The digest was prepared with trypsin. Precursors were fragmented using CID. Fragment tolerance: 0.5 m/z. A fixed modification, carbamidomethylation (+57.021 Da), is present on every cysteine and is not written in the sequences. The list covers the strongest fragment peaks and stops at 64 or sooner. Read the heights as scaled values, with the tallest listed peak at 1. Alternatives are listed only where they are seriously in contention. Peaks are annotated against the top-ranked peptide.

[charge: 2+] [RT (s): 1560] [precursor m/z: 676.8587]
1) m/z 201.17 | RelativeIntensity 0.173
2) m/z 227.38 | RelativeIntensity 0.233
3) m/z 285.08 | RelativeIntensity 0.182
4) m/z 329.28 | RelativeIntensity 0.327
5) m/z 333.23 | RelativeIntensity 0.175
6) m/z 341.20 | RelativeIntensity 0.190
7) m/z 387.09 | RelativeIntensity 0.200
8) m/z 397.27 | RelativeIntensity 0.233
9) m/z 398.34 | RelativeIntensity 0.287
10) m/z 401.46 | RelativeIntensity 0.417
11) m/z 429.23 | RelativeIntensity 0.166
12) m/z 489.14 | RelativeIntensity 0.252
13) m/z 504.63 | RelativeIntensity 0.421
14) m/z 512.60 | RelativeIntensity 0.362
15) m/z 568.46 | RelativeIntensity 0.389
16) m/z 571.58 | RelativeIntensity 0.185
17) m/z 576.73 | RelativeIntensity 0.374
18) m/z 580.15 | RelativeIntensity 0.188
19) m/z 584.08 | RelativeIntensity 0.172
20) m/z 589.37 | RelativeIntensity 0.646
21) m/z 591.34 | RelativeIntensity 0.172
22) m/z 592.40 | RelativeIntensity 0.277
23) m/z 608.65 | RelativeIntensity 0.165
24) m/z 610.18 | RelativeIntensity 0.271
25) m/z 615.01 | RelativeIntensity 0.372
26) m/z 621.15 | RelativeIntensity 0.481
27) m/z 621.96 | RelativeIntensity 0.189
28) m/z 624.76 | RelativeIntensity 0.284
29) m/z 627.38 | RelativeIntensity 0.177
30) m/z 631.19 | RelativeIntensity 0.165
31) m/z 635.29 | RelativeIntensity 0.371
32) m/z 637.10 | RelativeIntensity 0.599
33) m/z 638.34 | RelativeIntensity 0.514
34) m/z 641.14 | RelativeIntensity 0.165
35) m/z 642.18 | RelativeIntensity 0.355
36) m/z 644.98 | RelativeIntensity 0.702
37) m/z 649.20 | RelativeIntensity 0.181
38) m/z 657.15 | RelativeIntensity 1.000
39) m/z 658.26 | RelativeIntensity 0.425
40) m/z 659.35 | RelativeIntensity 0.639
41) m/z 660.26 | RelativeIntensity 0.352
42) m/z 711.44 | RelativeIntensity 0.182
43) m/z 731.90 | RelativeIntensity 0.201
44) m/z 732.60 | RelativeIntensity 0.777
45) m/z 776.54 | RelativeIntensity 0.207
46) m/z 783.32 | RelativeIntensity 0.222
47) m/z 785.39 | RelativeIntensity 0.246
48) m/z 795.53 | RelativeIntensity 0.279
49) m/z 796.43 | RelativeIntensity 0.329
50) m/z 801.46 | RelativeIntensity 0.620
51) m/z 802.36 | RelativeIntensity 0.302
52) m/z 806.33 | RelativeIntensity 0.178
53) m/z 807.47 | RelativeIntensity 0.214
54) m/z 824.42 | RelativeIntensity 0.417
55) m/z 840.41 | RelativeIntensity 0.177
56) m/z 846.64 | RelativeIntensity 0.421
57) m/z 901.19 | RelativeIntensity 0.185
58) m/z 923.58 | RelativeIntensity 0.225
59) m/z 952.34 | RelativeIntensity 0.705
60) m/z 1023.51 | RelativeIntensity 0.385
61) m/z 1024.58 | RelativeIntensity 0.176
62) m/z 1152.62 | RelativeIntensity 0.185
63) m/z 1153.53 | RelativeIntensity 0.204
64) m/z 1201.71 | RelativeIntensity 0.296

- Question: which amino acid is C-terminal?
  K, that is, lysine.

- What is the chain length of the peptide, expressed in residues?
  12 residues long.

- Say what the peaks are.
  b2 201.17, y3 341.20, y9²⁺ 512.60, y10²⁺ 576.73, y7-H2O 806.33, y7-NH3 807.47, y7 824.42, y8 952.34, y9 1023.51, y9 isotope 1024.58, y10 1152.62

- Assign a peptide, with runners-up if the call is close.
  SLEAQADK[+6.0201]YSTK[+6.0201]
Confidence: high, 99%

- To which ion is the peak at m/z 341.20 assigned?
  The ion y3 gives the peak at m/z 341.20; it corresponds to the last 3 residues (STK), charge 1+.